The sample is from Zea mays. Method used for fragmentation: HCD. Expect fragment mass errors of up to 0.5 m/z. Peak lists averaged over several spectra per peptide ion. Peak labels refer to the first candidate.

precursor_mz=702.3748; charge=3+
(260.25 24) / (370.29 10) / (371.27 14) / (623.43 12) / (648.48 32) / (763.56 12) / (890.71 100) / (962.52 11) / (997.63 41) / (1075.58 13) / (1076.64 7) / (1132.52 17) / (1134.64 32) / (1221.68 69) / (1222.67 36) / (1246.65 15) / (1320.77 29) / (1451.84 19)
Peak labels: y2 +LK = 260.25; y5 +IFQ = 648.48; y6 +D = 763.56; y8 +SF = 997.63; y9 +H = 1134.64; y10 +S = 1221.68; y11 +V = 1320.77; y12 +M = 1451.84; y16²⁺ = 890.71; y3-H2O = 370.29; y3-NH3 = 371.27; y10 isotope = 1222.67
What it could be:
  VLLGGDVMVSHSFDIFQLK (99%)
Formula: C97H153N23O27S; Order not shown by the fragments: V1-L3, G4-V7, S12-F13, I15-Q17, L18-K19